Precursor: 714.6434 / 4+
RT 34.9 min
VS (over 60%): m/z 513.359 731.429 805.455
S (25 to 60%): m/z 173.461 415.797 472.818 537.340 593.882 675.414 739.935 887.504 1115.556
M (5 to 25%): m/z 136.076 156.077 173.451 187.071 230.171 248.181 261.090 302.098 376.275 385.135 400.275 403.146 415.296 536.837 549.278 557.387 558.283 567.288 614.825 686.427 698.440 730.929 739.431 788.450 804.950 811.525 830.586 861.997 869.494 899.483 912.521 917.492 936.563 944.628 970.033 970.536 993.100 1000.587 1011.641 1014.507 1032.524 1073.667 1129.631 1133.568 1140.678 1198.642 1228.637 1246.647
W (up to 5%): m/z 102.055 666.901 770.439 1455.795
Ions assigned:
ion	m/z
imm E	102.055
imm Y	136.076
GE internal	187.071
intact tag	230.171
ME internal	261.090
GED internal	302.098
y1	376.275
b2	400.275
GEDT internal	403.146
y3^2+	415.797
y4^2+	472.818
b3	513.359
y5^2+	537.340
y6^2+	593.882
y16^4+	614.825
y7-17^2+	666.901
y7^2+	675.414
y8-18^2+	730.929
b4	731.429
y8^2+	739.935
b5-18	770.439
b5	788.450
y9^2+	805.455
y3	830.586
y10^2+	861.997
b6-18	899.483
y11^2+	912.521
b6	917.492
y4	944.628
y12^2+	970.033
y12^2+ M+1	970.536
b7-18	1014.507
b7	1032.524
y5	1073.667
b8-18	1115.556
b8	1133.568
y16^2+	1228.637
b9	1246.647
Candidate: [+229.1629]-GIIW[+31.9898]GEDTLMEYLENPK[+229.1629]K[+229.1629]
Reliability: fairly high, 90%
Other contenders: none in contention
Chemical formula: C121[13C]12H210N25[15N]3O38S
Intensity explained: 75%

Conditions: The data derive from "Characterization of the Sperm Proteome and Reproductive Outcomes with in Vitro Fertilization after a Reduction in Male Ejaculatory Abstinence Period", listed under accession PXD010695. In terms of species, the sample is from Homo sapiens. Recorded for this sample: material: sperm from semen; clinical group: normal. The proteins had been digested by trypsin. MS instrument: Orbitrap Fusion | fragmentation: HCD.